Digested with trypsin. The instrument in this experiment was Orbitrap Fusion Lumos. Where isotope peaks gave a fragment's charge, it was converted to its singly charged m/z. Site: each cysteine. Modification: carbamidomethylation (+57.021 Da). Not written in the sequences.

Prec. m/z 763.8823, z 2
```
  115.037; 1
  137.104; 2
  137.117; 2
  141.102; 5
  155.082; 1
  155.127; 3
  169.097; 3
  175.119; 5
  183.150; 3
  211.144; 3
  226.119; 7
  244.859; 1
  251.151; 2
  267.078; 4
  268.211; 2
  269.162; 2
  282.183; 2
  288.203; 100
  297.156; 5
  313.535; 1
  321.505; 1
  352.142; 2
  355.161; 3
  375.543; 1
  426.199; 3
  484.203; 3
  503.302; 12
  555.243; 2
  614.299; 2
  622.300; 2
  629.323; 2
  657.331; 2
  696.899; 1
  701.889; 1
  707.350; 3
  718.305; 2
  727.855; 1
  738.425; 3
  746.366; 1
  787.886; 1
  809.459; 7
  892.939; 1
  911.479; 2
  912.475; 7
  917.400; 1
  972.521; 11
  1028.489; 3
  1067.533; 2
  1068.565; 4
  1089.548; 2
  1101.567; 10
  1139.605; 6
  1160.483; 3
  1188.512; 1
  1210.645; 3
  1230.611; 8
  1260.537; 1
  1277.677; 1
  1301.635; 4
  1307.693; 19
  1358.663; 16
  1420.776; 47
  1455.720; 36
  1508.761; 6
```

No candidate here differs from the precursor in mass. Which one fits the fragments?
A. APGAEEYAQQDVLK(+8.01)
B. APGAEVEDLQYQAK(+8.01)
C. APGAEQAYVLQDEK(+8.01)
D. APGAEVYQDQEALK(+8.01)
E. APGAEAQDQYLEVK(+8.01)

A - APGAEEYAQQDVLK(+8.01). Compare the matched b and y ions: 18 for A, 10 for B, 10 for C, 12 for D and 10 for E.

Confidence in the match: almost certain, 99%
Annotated peaks: 137.117 = y1-H2O, 141.102 = a2, 155.127 = y1, 169.097 = b2, 226.119 = b3, 268.211 = y2, 269.162 = a4, 297.156 = b4, 355.161 = int. PGAE, 426.199 = b5, 484.203 = int. PGAEE, 555.243 = b6, 718.305 = b7, 738.425 = y6, 809.459 = y7, 917.400 = b9, 972.521 = y8, 1101.567 = y9, 1160.483 = b11, 1230.611 = y10, 1301.635 = y11, 1358.663 = y12, 1455.720 = y13